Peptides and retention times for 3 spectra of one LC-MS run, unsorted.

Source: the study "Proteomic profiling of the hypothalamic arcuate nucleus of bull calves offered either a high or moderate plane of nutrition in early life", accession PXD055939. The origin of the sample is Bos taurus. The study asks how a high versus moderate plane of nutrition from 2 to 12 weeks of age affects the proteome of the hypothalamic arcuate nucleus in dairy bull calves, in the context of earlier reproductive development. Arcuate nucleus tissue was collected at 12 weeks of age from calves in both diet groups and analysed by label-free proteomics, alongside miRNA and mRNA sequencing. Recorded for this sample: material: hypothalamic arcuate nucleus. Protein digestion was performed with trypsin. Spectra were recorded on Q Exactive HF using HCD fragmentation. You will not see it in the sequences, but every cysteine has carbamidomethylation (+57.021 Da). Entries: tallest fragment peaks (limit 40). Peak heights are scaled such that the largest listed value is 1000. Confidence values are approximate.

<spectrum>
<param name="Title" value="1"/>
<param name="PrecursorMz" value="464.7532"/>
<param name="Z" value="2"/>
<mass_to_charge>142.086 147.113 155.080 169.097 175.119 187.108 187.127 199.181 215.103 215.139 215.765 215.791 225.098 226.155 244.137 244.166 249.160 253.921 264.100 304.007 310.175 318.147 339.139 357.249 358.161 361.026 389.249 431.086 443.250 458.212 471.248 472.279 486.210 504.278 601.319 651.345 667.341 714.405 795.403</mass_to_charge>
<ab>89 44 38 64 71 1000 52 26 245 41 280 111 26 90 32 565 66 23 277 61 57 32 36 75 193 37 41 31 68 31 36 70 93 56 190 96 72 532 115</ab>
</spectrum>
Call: DVLEDIPK
How sure: 99%
Fragment matches:
- 147.113: y1
- 187.108: a2
- 215.103: b2
- 226.155: y2-H2O
- 244.166: y2
- 310.175: b3-H2O
- 357.249: y3
- 358.161: int(LED)
- 471.248: int(LEDI)
- 472.279: y4
- 601.319: y5
- 714.405: y6
Likely interfering peptide: HSNFLGAYDTIR (3+), giving y1 175.119, b2 225.098, b3 339.139, y3 389.249, b4 486.210, y4 504.278, y5 667.341, y7 795.403
RT: 60.4 min

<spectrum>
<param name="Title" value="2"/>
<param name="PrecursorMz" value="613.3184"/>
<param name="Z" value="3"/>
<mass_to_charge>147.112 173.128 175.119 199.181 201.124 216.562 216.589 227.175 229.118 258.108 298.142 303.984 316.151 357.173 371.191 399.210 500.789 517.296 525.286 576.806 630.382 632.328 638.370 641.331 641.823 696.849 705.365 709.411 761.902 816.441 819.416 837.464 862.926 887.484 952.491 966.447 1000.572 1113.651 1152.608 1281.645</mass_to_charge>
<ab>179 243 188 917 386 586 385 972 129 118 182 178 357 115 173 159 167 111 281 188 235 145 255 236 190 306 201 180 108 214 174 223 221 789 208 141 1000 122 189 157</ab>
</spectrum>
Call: LSDLQESLDQALNHVR
How sure: 99%
Fragment matches:
- 173.128: a2
- 175.119: y1
- 201.124: b2
- 298.142: b3-H2O
- 316.151: b3
- 371.191: int(LQE)
- 525.286: y4
- 576.806: y10++
- 632.328: y11-H2O++
- 638.370: y5
- 641.331: y11++
- 696.849: y12-NH3++
- 705.365: y12++
- 709.411: y6
- 761.902: y13++
- 819.416: y14++
- 837.464: y7
- 862.926: y15++
- 952.491: y8
- 1152.608: y10
- 1281.645: y11
RT: 88.7 min

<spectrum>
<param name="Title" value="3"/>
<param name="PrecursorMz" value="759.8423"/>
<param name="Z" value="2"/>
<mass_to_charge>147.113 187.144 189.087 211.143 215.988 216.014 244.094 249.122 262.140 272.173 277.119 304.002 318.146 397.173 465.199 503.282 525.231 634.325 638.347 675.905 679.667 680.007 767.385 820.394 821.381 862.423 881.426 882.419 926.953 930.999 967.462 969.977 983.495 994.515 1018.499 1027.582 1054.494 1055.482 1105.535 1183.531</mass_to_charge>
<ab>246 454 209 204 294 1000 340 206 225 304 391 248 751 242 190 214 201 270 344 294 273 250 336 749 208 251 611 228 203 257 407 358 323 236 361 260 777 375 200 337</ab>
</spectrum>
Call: TSFESFGEMLQDK
How sure: 99%
Fragment matches:
- 147.113: y1
- 189.087: b2
- 262.140: y2
- 318.146: b3-H2O
- 465.199: b4
- 503.282: y4
- 634.325: y5
- 820.394: y7
- 967.462: y8
- 1054.494: y9
- 1183.531: y10
RT: 83.5 min